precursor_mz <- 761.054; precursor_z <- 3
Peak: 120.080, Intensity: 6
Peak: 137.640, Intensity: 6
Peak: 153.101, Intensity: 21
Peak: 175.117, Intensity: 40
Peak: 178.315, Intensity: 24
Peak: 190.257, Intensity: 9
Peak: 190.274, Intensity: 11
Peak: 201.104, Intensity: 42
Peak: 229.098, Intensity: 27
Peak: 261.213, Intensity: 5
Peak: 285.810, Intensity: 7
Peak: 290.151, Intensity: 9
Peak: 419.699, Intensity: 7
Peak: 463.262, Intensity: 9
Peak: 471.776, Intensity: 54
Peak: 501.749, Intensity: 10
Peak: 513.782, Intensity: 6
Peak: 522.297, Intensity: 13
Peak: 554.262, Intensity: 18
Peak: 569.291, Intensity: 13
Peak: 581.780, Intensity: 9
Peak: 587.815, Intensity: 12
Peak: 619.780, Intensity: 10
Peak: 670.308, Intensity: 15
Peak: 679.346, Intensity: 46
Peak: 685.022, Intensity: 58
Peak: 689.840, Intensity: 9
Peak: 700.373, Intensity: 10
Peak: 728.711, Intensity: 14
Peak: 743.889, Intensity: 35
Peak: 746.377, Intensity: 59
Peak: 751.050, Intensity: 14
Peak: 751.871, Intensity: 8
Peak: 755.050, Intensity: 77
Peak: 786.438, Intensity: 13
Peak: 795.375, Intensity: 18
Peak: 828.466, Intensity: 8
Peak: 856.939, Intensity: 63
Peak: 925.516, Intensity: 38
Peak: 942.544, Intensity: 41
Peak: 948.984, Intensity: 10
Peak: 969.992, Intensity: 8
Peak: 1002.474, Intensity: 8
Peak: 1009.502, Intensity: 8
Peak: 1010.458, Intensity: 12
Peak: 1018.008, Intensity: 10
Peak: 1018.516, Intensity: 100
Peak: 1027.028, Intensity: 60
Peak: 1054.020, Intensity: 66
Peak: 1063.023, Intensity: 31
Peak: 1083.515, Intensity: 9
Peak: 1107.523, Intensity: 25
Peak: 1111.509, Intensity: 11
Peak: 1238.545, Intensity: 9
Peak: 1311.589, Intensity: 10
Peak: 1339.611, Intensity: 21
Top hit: PMPSRPESPGAMTPSINSLRR, probability 90%
Calculated monoisotopic mass: 2280.1467 Da; Intensity explained: 70%; Precursor neutral mass: 2280.140 Da; Termini: one end was not made by the enzyme; Stretches of unproven order: P1-M2, P3-R5, P6-E7, P9-A11, P14-R20
Fragment annotation: 175.117 = y1, 201.104 = a2, 229.098 = b2, 463.262 = y8-NH3^2+, 471.776 = y8^2+, 513.782 = y9-NH3^2+, 522.297 = y9^2+, 554.262 = b11^2+, 569.291 = b5, 587.815 = y10^2+, 619.780 = b12^2+, 670.308 = b13^2+, 685.022 = y19^3+, 700.373 = y13^2+, 743.889 = y14^2+, 755.050 = prec-H2O^3+, 795.375 = b7, 828.466 = y7-NH3, 856.939 = y16^2+, 925.516 = y8-NH3, 942.544 = y8, 969.992 = y18-NH3^2+, 1018.008 = y19-H2O^2+, 1018.516 = y19-NH3^2+, 1027.028 = y19^2+, 1054.020 = b20^2+, 1107.523 = b11, 1238.545 = b12, 1339.611 = b13

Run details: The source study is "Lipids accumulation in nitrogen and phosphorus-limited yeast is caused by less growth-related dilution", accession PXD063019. Species listed for the study: Yarrowia lipolytica and Rhodotorula toruloides. Sample details: strain: IFO0880; material: cells; method: label-free data-dependent acquisition, Orbitrap Fusion Lumos. Proteins were cut into peptides with trypsin. Peptide fragmentation: HCD.